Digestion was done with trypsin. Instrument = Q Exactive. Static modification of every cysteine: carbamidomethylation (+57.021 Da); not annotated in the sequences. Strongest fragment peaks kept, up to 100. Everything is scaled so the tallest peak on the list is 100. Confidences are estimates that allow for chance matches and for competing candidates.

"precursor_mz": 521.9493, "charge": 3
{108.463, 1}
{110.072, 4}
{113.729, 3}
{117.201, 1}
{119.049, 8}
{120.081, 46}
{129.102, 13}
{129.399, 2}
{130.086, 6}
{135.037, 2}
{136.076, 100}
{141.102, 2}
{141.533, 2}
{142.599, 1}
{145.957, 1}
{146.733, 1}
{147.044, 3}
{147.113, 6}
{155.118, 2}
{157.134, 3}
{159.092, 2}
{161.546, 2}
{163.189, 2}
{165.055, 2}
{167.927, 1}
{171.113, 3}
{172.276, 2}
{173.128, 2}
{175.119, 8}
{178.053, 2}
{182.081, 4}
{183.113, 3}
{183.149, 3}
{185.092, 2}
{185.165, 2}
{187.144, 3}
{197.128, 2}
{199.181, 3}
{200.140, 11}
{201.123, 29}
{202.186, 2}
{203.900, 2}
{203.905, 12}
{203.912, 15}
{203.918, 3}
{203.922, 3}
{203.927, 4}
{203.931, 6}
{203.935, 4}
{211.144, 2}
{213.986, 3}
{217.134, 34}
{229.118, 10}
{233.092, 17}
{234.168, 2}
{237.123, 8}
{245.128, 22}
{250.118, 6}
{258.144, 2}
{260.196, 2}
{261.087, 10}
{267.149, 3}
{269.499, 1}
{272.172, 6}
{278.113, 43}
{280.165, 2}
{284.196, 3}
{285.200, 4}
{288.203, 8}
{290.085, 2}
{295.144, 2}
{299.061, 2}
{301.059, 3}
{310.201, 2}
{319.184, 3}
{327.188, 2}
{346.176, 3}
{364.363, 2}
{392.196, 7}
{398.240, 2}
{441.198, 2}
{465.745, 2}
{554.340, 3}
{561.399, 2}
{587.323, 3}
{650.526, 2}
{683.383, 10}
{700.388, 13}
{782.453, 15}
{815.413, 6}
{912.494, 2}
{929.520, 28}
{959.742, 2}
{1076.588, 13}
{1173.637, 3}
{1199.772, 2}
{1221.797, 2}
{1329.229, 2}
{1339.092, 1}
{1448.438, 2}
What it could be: {"YNIPFFVERPGPK": "secure, 99%"}
PTMs: none
Molecular formula: C76H110N18O18
Matched intensity: 62%
Cleavages seen: 9 of 12
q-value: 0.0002
Observed mass: 1562.826 Da
Residues the ladder does not order: Y1-N2, P10-P12
Ion assignments: 120.081 imm(F); 129.102 y1-H2O; 130.086 y1-NH3; 136.076 imm(Y); 147.113 y1; 183.149 IP-CO internal; 201.123 VE-CO internal; 211.144 IP internal; 217.134 PF-CO internal; 229.118 VE internal; 245.128 PF internal; 250.118 a2; 261.087 b2-NH3; 267.149 FF-CO internal; 278.113 b2; 295.144 FF internal; 392.196 PFF internal; 398.240 y4; 554.340 y5; 587.323 y10²⁺; 683.383 y6; 782.453 y7; 912.494 y8-NH3; 929.520 y8; 1076.588 y9; 1173.637 y10